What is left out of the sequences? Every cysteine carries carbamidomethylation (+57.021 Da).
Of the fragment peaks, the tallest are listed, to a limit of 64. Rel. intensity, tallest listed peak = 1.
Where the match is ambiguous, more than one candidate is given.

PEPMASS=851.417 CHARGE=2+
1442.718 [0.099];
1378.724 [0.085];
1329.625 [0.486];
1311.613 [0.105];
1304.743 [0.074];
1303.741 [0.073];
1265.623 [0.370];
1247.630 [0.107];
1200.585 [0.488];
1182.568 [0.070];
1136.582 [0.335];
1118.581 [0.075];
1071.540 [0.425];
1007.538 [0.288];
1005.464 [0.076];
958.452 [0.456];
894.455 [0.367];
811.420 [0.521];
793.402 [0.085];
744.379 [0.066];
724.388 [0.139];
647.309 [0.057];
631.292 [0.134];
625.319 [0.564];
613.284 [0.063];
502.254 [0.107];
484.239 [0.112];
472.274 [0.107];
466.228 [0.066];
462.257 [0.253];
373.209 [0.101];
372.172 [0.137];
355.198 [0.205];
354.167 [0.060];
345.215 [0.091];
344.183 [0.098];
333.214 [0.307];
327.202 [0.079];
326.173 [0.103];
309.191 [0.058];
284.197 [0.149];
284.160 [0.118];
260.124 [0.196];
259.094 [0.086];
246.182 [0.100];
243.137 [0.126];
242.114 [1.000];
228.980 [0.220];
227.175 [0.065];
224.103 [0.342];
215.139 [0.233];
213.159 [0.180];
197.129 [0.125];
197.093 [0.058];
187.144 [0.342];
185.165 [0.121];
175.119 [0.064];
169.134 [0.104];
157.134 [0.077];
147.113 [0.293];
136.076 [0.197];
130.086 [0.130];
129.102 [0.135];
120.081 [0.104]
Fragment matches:
242.114 b3-H2O+
625.319 y5+
811.420 y7+
1200.585 y10+
1329.625 y11+
958.452 y8+
1071.540 y9+
1265.623 y11-CH4SO+
894.455 y8-CH4SO+
187.144 internal TL-CO
1136.582 y10-CH4SO+
333.214 y3+
147.113 y1+
1007.538 y9-CH4SO+
462.257 y4+
215.139 internal TL
355.198 b4-H2O+
136.076 Imm-Y
260.124 b3+
724.388 y6+
129.102 y1-H2O+
631.292 b6+
130.086 y1-NH3+
197.129 internal TL-H2O
484.239 b5-H2O+
502.254 b5+
1311.613 y11-H2O+
326.173 internal TLE-H2O
373.209 b4+
246.182 y2+
1442.718 y12+
344.183 internal TLE
345.215 a4+
259.094 internal EE
1182.568 y10-H2O+
744.379 b7+
613.284 b6-H2O+
Sequence: ASTLEELM(+15.99)SVYESVK
Conf.: confident, 99%
Modifications: oxidation on M8 | Elemental formula: C73H120N16O28S | Explained intensity: 76% | Precursor neutral mass: 1700.819 Da | Residues the ladder does not order: A1-T3

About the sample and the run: Sample details: organism: Metallosphaera javensis; material: whole cells; treatment: none (host monoculture). Protease: trypsin. Acquired on Orbitrap Exploris 480 with HCD.